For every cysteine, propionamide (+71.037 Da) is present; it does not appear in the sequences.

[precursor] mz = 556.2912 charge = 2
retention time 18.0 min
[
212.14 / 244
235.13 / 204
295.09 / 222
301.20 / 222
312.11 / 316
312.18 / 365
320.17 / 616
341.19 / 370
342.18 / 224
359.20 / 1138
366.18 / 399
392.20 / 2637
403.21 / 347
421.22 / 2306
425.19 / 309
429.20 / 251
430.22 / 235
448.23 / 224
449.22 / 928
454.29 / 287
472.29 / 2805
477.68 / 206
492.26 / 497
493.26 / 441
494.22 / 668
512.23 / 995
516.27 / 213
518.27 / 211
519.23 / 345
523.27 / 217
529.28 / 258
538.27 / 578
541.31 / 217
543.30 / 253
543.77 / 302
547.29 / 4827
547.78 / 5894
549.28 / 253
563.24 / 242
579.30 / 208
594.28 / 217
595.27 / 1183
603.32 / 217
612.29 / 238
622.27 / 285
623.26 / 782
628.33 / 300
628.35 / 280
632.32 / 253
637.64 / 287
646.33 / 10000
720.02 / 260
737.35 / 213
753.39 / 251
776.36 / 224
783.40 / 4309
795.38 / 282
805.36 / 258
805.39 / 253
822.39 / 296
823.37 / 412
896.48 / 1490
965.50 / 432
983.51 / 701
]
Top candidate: QSLHCLSPR
Posterior probability: 99%
PTMs: only the fixed ones | Molecular formula: C46H78N16O14S | Mass error: +6.7 ppm | Backbone bonds with an ion: 6 of 8 | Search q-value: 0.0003 | Observed mass: 1110.568 Da | Order not shown by the fragments: S7-R9
Matched peaks: 312.11 int. HC, 341.19 y3-H2O, 342.18 y3-NH3, 359.20 y3, 392.20 y6++, 425.19 int. LHC, 448.23 b4-H2O, 449.22 b4-NH3, 472.29 y4, 492.26 y8++, 512.23 int. SLHC, 547.29 p-H2O++, 547.78 p-NH3++, 622.27 b5-H2O, 623.26 b5-NH3, 628.33 y5-H2O, 646.33 y5, 753.39 b6, 783.40 y6, 822.39 b7-H2O, 823.37 b7-NH3, 896.48 y7, 965.50 y8-H2O, 983.51 y8

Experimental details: The sample was taken from Homo sapiens. Experimental condition: material: cerebral cortex; clinical group: chronic traumatic encephalopathy; extract: sarkosyl-insoluble fraction. The peptides result from digestion with trypsin. The instrument was timsTOF Pro.